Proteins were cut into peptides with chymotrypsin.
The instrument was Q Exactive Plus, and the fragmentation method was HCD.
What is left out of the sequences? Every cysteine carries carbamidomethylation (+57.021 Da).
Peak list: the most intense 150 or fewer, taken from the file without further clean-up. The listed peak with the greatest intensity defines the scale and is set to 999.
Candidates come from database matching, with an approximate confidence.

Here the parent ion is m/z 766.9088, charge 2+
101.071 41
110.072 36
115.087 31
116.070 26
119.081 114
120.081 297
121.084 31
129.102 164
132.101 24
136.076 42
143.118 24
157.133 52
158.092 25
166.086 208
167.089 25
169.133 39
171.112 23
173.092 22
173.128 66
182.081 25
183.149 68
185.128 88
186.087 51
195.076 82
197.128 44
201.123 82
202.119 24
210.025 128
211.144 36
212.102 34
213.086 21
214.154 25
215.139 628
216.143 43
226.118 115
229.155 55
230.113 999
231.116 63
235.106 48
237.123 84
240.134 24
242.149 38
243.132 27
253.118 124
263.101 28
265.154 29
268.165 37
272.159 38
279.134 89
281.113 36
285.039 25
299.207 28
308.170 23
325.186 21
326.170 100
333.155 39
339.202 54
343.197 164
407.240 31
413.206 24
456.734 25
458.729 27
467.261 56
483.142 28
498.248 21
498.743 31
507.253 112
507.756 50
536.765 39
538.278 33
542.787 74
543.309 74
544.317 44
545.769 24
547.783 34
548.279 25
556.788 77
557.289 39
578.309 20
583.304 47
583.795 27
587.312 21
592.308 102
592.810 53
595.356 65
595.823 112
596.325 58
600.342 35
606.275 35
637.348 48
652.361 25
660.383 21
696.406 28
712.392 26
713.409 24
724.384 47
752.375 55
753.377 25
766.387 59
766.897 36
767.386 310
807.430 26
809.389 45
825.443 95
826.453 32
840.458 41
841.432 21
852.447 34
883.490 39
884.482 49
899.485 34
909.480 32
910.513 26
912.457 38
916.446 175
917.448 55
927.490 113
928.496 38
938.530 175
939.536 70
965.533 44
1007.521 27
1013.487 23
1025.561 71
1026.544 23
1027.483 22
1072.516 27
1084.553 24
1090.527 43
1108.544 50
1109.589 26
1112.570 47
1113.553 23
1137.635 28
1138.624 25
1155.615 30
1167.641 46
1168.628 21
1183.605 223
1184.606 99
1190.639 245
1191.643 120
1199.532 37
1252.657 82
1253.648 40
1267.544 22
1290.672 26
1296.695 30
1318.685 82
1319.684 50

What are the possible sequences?
SLAATRSNDPVAIAF
Assignment confidence: very strong

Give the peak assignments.
imm. F 120.08, imm. F M+1 121.08, y1 166.09, y1 M+1 167.09, a2 173.13, b2 201.12, y2 237.12, int PVA 268.17, b3 272.16, b4-18 325.19, b4 343.20, b9^2 458.73, b10-18^2 498.25, b10-17^2 498.74, b10^2 507.25, b10^2 M+1 507.76, b11-18^2 547.78, b11^2 556.79, b11^2 M+1 557.29, b12-18^2 583.30, b12-17^2 583.80, b12^2 592.31, b12^2 M+1 592.81, b6 600.34, b9 916.45, b9 M+1 917.45, b11 1112.57, a12 1155.62, b12 1183.61, b12 M+1 1184.61, b13 1296.70